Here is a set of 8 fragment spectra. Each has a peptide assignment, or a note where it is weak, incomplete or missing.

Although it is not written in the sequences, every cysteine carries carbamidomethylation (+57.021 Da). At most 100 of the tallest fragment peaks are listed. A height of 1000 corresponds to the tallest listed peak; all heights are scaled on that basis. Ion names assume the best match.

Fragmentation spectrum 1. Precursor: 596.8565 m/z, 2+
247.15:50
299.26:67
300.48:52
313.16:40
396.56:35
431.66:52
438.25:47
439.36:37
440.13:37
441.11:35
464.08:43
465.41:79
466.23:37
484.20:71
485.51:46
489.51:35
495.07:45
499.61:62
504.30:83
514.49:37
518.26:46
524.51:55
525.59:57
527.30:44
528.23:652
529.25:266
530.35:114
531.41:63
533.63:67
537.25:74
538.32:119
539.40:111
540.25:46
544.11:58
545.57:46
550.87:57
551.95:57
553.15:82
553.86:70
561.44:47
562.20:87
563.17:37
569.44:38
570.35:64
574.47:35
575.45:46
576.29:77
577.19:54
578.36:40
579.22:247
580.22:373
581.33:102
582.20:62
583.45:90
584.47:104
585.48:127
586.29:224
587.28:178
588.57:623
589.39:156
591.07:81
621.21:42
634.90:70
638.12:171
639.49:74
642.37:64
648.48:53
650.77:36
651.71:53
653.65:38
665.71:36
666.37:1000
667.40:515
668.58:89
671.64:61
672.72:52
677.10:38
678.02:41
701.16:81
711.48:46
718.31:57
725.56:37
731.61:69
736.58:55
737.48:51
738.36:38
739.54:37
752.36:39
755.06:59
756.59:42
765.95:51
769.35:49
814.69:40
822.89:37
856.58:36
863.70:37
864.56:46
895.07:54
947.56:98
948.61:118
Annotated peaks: none made
Best match: unidentified

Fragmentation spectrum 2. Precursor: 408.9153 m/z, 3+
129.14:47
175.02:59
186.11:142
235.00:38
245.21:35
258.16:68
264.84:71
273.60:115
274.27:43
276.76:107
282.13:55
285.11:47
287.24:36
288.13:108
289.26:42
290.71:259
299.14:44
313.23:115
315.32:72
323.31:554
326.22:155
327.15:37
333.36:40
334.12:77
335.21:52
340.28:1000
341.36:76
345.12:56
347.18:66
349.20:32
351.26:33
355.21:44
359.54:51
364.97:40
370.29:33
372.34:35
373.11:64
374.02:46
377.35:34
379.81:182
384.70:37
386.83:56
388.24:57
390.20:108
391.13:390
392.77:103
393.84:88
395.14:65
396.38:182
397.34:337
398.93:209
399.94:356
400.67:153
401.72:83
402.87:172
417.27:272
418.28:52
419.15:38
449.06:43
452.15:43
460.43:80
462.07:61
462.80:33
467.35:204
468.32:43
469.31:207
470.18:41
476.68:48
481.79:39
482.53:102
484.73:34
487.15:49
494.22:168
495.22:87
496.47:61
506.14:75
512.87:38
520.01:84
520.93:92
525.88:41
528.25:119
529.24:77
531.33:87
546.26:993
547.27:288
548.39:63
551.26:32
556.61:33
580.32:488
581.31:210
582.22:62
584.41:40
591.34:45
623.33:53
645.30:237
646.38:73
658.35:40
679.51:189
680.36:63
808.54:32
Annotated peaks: 288.13 -> y2, 417.27 -> y3, 340.28 -> b3, 397.34 -> b4, 494.22 -> b5, 623.33 -> b6, 808.54 -> b8, 469.31 -> b9++, 528.25 -> y4-NH3, 418.28 -> y3 isotope
Best match: LLLGPEGKELR
ID confidence: 85%

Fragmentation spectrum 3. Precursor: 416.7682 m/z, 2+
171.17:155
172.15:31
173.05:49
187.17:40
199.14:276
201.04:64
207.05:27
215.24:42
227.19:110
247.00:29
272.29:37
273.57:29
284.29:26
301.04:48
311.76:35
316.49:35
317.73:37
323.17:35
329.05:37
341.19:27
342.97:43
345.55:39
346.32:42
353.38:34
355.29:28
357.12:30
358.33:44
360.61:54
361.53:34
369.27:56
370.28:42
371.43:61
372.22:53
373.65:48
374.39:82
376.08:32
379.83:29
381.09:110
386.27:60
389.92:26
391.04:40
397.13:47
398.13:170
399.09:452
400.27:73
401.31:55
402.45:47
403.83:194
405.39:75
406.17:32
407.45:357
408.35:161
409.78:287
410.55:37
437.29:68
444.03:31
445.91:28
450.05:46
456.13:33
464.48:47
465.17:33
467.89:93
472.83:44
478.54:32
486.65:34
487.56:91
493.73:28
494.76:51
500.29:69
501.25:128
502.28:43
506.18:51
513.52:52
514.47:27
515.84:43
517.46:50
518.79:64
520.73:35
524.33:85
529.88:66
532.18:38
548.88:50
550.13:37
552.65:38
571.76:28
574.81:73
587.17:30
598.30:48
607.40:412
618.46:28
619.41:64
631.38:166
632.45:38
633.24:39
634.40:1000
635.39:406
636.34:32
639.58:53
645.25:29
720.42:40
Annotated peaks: none made
Best match: none found

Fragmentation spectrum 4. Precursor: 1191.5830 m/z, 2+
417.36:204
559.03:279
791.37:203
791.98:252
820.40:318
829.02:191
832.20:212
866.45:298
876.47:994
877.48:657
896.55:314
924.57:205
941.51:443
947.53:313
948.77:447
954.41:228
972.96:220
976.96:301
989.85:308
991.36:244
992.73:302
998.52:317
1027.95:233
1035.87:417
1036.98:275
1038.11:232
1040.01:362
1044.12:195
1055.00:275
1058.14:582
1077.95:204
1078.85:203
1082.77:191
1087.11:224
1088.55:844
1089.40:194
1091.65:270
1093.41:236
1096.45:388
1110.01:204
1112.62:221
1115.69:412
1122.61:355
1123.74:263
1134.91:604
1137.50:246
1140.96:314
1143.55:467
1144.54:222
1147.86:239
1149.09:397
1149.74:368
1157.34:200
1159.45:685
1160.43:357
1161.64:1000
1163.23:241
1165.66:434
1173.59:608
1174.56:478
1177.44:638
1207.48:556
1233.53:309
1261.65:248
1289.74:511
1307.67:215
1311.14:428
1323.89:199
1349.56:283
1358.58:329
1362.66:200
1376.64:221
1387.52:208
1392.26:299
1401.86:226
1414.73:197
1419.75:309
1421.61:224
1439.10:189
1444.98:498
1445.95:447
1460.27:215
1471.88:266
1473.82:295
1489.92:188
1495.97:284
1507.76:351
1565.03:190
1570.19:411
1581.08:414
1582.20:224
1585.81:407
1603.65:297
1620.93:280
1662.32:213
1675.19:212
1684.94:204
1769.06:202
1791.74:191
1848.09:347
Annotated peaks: none made
Best match: none found

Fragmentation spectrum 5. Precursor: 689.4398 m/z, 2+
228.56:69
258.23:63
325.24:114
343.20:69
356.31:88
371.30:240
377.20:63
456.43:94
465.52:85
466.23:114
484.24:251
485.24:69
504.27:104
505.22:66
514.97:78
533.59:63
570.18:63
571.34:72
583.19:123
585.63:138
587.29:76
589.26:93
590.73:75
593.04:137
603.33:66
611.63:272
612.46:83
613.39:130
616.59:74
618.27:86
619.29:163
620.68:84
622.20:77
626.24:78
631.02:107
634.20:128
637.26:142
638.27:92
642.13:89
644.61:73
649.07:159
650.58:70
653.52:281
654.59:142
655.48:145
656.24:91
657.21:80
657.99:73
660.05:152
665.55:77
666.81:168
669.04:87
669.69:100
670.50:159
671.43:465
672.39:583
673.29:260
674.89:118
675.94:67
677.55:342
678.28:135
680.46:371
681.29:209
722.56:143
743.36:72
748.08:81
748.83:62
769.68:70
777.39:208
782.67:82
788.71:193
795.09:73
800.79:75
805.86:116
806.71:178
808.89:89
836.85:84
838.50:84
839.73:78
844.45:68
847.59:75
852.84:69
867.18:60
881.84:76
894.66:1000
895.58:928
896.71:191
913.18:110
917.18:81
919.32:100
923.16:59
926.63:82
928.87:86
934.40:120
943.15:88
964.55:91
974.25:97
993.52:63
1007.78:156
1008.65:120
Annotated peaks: 894.66 -> y8, 1007.78 -> y9, 258.23 -> b3, 371.30 -> b4, 484.24 -> b5, 356.31 -> y3-NH3, 466.23 -> b5-H2O, 343.20 -> a4, 456.43 -> a5, 680.46 -> precursor-H2O++, 485.24 -> b5 isotope, 1008.65 -> y9 isotope
Best match: EAGLIPTLLPLLK
ID confidence: 25%

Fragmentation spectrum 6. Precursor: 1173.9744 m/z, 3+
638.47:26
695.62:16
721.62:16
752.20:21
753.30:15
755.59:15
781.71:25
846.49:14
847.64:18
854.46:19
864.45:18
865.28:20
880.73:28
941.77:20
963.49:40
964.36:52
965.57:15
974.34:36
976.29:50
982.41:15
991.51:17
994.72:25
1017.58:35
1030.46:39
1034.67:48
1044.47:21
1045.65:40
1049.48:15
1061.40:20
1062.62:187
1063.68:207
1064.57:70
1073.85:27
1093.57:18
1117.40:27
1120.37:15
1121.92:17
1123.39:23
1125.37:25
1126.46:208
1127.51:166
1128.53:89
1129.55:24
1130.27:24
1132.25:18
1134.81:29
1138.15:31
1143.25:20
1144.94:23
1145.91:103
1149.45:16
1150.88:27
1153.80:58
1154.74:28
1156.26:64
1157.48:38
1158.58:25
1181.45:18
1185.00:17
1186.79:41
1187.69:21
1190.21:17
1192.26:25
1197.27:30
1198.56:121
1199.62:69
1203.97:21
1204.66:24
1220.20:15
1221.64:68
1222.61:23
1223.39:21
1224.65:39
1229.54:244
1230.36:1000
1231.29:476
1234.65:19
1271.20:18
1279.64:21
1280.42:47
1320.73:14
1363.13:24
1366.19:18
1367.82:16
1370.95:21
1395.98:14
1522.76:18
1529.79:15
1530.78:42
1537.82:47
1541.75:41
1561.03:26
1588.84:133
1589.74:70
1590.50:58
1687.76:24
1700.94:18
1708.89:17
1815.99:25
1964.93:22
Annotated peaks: 1229.54 -> y23++, 963.49 -> b10, 1062.62 -> b11, 1063.68 -> b22++, 1588.84 -> b31++
Best match: VGLVAPIDVVVPPGNTGLDPSQTSFFQVLNIPTK
ID confidence: 60%

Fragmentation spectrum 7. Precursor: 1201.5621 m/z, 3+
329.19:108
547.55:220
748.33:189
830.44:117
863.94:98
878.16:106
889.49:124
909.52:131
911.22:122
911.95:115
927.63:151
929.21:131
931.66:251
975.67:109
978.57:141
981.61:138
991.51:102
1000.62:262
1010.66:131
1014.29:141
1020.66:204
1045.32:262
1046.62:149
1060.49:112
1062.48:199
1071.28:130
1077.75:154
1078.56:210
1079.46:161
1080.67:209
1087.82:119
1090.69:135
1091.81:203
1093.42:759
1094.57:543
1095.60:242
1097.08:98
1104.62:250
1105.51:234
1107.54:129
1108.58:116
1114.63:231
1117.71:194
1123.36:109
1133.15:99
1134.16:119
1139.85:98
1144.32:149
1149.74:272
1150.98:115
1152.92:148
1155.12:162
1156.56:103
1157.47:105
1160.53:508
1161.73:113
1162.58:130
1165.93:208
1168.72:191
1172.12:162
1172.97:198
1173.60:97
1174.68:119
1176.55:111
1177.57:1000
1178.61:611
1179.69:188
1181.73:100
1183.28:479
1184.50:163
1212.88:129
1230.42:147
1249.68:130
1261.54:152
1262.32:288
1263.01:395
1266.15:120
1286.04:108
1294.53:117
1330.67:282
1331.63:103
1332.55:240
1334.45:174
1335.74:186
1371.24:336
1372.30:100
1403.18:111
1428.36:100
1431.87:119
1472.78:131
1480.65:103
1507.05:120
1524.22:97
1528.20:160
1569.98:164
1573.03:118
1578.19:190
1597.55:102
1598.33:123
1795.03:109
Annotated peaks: none made
Best match: unidentified

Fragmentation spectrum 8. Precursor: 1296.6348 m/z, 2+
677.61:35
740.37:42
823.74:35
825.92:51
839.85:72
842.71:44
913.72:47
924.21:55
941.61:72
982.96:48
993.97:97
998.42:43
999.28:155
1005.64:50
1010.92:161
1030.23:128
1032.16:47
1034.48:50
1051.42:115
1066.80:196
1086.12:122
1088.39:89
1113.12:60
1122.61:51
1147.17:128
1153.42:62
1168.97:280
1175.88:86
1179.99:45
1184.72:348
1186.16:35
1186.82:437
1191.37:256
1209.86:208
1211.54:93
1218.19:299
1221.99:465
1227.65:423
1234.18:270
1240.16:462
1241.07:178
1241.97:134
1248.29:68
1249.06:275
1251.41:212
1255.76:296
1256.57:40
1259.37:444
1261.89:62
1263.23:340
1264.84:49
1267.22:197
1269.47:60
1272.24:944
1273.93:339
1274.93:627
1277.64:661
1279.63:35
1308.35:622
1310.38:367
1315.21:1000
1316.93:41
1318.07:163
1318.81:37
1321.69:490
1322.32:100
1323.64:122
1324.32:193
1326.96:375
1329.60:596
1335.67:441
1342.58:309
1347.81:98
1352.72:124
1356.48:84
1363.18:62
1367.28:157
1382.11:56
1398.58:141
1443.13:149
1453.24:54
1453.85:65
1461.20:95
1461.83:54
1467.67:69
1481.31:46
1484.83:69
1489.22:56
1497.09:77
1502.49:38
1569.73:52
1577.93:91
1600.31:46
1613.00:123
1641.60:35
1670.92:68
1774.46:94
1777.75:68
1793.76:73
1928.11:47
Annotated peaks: none made
Best match: none found

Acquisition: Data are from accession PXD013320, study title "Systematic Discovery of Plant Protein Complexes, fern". The sample was sourced from Ceratopteris richardii. Proteolysis: trypsin. Data were collected on Orbitrap Fusion. Fragment tolerance: 0.5 m/z.